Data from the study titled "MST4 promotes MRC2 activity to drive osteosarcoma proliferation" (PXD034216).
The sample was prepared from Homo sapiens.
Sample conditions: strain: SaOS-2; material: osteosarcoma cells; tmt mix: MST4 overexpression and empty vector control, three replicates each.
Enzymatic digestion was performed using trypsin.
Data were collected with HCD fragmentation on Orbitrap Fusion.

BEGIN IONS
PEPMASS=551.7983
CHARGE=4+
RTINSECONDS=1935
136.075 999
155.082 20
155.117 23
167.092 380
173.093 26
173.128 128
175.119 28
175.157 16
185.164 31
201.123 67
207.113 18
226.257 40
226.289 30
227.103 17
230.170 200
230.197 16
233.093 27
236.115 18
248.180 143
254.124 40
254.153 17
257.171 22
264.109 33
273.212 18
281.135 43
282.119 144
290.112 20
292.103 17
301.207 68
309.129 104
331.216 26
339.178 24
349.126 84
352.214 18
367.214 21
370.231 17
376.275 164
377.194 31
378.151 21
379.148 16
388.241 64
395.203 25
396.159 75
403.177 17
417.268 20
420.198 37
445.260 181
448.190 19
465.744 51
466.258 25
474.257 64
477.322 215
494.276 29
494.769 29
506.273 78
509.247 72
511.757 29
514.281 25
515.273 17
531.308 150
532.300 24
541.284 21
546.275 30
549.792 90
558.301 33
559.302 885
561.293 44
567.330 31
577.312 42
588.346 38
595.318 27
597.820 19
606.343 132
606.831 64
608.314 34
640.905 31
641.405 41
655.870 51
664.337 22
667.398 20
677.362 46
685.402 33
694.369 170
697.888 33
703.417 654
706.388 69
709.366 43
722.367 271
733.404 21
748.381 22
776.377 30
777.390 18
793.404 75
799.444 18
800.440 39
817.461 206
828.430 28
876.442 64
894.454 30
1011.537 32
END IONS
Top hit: (+229.16)-ASGNYATVISH(+57.02)NPETK(+229.16)
How sure: 0.90
Next best: none found
Mods: a TMT 6/10/11-plex tag on the N-terminus, carbamidomethylation on H11 and a TMT 6/10/11-plex tag on K16; Elemental formula: C90[13C]8H156N24[15N]2O31; Explained intensity: 76%; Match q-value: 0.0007; Species: Homo sapiens; Precursor neutral mass: 2203.164 Da; Order not shown by the fragments: P13-E14
Assigned peaks: {"Imm-Y": 136.075, "int(AT-H2O)": 155.082, "int(AT)": 173.093, "int(TV-CO)": 173.128, "int(TV)": 201.123, "int(PE)": 227.103, "tag ion": 230.170, "int(SH(+57.02)-CO)": 254.124, "int(SH(+57.02)-H2O)": 264.109, "a1": 273.212, "int(H(+57.02)N-CO)": 281.135, "int(SH(+57.02))": 282.119, "b1": 301.207, "int(H(+57.02)N)": 309.129, "y4(2+)": 352.214, "b2-H2O": 370.231, "y1": 376.275, "int(ISH(+57.02)-H2O)": 377.194, "int(SH(+57.02)N-H2O)": 378.151, "b2": 388.241, "int(ISH(+57.02))": 395.203, "int(SH(+57.02)N)": 396.159, "a3": 417.268, "b3": 445.260, "y2": 477.322, "int(VISH(+57.02))": 494.276, "y6(2+)": 506.273, "int(ISH(+57.02)N)": 509.247, "a4": 531.308, "b4-H2O": 541.284, "y7(2+)": 549.792, "b4": 559.302, "y3-H2O": 588.346, "y8-NH3(2+)": 597.820, "y8(2+)": 606.343, "y9(2+)": 655.870, "y4-H2O": 685.402, "b11(2+)": 694.369, "y10-NH3(2+)": 697.888, "y4": 703.417, "y10(2+)": 706.388, "b5": 722.367, "y11-NH3(2+)": 733.404, "b6-NH3": 776.377, "b6": 793.404, "y5-H2O": 799.444, "y5-NH3": 800.440, "y5": 817.461, "b7-H2O": 876.442, "b7": 894.454, "y6": 1011.537}